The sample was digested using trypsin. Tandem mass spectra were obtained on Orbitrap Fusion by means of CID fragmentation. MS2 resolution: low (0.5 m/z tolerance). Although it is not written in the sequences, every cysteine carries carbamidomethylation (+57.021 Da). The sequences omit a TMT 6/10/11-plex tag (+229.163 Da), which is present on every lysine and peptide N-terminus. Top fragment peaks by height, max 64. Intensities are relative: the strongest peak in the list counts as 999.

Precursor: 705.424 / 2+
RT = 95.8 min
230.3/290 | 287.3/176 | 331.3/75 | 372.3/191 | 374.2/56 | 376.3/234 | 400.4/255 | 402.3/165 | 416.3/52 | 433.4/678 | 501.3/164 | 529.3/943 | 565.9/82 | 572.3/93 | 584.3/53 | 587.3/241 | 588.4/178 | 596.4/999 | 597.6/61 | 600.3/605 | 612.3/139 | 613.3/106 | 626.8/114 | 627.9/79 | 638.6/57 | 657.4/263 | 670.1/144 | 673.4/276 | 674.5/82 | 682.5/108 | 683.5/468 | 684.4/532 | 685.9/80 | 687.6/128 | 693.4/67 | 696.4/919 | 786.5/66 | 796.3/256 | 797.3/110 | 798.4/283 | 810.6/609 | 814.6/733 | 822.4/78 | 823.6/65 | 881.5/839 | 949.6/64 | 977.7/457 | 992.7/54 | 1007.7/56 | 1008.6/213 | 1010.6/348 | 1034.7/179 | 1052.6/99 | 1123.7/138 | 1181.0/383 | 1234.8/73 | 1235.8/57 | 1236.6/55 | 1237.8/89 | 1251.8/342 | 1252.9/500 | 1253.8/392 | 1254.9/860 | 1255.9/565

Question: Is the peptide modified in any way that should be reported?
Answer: No, none.

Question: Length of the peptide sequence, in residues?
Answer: Residues: 9.

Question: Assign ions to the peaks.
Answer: y1 (376.3), y2 (433.4), y3 (596.4), y5 (810.6), y6 (881.5), y7 (1010.6), y8 (1123.7), b1 (287.3), b2 (400.4), b3 (529.3), b4 (600.3), b6 (814.6), b7 (977.7), b8 (1034.7), y2-17 (416.3), y7-18 (992.7), b5-18 (683.5), a2 (372.3), a3 (501.3), a4 (572.3), a5 (673.4), a6 (786.5), a7 (949.6), parent-18^2+ (696.4), y3 13C (597.6)

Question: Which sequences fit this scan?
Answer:
#1 GLEATLYGK - high, 99%

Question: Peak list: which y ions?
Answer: y1, y2, y3, y5, y6, y7 and y8.

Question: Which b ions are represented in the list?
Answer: b1, b2, b3, b4, b6, b7 and b8.